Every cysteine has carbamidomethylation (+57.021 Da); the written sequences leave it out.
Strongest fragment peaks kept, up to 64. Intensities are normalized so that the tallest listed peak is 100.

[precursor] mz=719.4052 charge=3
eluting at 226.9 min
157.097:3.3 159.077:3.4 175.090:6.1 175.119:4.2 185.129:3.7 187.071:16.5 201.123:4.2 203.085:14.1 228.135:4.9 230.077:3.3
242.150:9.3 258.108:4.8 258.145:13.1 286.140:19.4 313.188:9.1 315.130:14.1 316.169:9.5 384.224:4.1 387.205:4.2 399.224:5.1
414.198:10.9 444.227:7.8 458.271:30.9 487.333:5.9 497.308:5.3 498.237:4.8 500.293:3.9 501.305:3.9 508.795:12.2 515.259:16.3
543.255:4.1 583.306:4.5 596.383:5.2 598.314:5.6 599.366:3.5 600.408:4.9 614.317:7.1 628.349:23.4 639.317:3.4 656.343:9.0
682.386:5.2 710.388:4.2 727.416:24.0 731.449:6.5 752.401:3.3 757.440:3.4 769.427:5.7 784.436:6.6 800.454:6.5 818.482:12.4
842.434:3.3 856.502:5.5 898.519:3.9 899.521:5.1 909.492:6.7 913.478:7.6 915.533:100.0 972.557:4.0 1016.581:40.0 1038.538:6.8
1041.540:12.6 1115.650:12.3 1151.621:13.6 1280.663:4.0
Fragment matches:
| m/z | ion |
|---|---|
| 600.408 | y5 |
| 731.449 | y6 |
| 818.482 | y7 |
| 915.533 | y8 |
| 458.271 | y8^2+ |
| 1016.581 | y9 |
| 508.795 | y9^2+ |
| 1115.650 | y10 |
| 203.085 | b2 |
| 316.169 | b3 |
| 444.227 | b4 |
| 628.349 | b6 |
| 727.416 | b7 |
| 784.436 | b8 |
| 913.478 | b9 |
| 1041.540 | b10 |
| 498.237 | b5-NH3 |
| 710.388 | b7-NH3 |
| 175.090 | a2 |
| 157.097 | int. VG |
| 159.077 | int. GE-CO |
| 185.129 | int. AL |
| 187.071 | int. GE |
| 201.123 | int. VT |
| 228.135 | int. QV |
| 242.150 | int. LQ |
| 258.108 | int. EQ |
| 286.140 | int. VGE |
| 313.188 | int. ALQ |
| 315.130 | int. GEQ |
| 384.224 | int. ALQA |
| 399.224 | int. LVGE |
| 414.198 | int. VGEQ |
| 656.343 | int. PSMLNL |
Matches:
#1 MALQALVGEQVTPSMLNLLK 90%
Mods: none; Molecular formula: C95H166N24O28S2; Theoretical neutral mass: 2155.1745 Da; Intensity explained: 73%; Bonds covered: 13 of 19; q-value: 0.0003; Precursor neutral mass: 2155.194 Da; Order not fixed by the main ion series: M1-A2, A5-L6, L16-K20

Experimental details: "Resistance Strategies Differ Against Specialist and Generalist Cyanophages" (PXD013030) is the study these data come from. The sample: organism: Synechococcus; treatment: cyanophage infection. Enzyme: trypsin. The instrument was Q Exactive, and the fragmentation method was HCD.